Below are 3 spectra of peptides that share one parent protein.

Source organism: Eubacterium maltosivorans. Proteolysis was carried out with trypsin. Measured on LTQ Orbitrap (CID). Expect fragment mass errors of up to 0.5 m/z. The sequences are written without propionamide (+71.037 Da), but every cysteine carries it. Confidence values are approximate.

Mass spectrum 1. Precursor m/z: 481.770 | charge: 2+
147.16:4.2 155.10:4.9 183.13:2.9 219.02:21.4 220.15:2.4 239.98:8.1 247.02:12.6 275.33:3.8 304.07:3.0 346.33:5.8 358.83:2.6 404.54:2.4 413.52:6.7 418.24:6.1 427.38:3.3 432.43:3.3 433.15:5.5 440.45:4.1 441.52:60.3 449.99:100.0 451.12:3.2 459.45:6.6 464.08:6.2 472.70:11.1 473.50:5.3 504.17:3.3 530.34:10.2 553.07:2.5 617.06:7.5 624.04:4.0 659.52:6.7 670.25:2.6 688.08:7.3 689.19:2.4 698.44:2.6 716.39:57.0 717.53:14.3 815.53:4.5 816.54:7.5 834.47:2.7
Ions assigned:
147.16	y1
275.33	y2
346.33	y3
459.45	y4
530.34	y5
659.52	y6
716.39	y7
358.83	y7++
815.53	y8
247.02	b2
304.07	b3
433.15	b4
504.17	b5
816.54	b8
698.44	y7-H2O
670.25	b7-H2O
219.02	a2
472.70	p-H2O++
717.53	y7 M+1
Candidate: M[+15.9949]VGEAIAKK (prob. 99%)

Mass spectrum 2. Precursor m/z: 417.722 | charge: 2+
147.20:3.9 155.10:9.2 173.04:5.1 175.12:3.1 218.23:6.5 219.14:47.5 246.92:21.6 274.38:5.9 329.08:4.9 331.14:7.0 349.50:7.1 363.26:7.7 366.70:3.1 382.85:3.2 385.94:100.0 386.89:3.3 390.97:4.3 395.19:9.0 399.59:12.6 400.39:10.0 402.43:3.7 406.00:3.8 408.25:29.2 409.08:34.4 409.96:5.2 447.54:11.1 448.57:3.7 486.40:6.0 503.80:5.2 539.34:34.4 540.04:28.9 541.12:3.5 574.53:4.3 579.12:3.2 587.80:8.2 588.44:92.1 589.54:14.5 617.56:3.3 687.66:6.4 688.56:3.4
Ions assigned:
147.20	y1
218.23	y2
331.14	y3
588.44	y6
246.92	b2
219.14	a2
409.08	p-H2O++
589.54	y6 M+1
Candidate: M[+15.9949]VGEAIAK (prob. 99%)

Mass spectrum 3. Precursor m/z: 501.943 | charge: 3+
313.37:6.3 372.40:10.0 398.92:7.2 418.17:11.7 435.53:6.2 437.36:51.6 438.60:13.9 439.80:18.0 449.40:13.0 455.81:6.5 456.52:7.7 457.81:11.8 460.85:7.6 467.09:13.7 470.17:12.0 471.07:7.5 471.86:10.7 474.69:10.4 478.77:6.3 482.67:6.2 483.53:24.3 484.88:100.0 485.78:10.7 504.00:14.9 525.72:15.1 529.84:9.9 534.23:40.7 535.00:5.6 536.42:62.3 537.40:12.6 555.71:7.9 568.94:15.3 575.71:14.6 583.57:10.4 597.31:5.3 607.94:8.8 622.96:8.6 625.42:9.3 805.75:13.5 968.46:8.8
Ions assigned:
437.36	y3
536.42	y4
625.42	b7
435.53	b9++
968.46	b10
484.88	b10++
534.23	b11++
607.94	b12++
525.72	y9++ or b11-H2O++
537.40	y4 M+1
Candidate: KALAAGIEDVVFDR (prob. 99%)

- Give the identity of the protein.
  Large ribosomal subunit protein uL18 (rplR, A0A4P9C8C1).

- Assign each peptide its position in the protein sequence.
  MVGEAIAK (78-85), MVGEAIAKK (78-86), KALAAGIEDVVFDR (86-99).

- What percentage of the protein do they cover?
  Residue count: 22 covered of 122 total (18%).